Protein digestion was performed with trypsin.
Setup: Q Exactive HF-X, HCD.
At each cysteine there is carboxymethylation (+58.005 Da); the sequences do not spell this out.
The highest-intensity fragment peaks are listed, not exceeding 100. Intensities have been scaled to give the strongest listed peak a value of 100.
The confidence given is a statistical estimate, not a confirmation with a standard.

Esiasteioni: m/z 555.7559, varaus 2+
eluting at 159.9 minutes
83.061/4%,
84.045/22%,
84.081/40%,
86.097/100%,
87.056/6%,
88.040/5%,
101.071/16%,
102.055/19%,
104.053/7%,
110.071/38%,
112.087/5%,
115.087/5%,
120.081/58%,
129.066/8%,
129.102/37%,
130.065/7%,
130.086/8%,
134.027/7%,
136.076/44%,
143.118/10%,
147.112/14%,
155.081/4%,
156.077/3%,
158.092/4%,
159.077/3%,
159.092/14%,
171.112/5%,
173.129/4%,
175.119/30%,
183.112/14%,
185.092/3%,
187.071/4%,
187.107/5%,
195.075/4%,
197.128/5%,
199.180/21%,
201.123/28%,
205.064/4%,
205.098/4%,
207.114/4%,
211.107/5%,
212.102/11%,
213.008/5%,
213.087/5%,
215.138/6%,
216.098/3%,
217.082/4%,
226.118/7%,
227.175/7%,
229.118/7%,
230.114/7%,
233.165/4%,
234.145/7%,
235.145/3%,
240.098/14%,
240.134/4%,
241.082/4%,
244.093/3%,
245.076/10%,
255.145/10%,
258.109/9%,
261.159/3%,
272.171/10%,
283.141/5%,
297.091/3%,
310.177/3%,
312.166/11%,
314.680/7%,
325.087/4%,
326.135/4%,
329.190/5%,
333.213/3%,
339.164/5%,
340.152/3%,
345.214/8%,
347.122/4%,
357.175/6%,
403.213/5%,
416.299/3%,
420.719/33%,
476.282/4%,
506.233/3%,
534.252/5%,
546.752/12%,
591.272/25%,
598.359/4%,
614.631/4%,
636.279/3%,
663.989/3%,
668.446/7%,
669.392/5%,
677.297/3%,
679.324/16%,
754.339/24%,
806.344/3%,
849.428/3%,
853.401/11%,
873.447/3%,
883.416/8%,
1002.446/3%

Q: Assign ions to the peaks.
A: 175.119 = y1 | 272.171 = y2 | 403.213 = y3 | 534.252 = y4 | 591.272 = y5 | 754.339 = y6 | 853.401 = y7 | 258.109 = b2 | 357.175 = b3 | 158.092 = y1-NH3 | 255.145 = y2-NH3 | 240.098 = b2-H2O | 241.082 = b2-NH3 | 339.164 = b3-H2O | 340.152 = b3-NH3 | 101.071 = a1 | 230.114 = a2 | 546.752 = precursor-H2O^2+ | 84.045 = imm(E-H2O) | 102.055 = imm(E) | 104.053 = imm(M) | 112.087 = imm(R-NH3) | 136.076 = imm(Y)

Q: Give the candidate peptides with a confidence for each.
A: QEVYGMMPR [confident, 99%]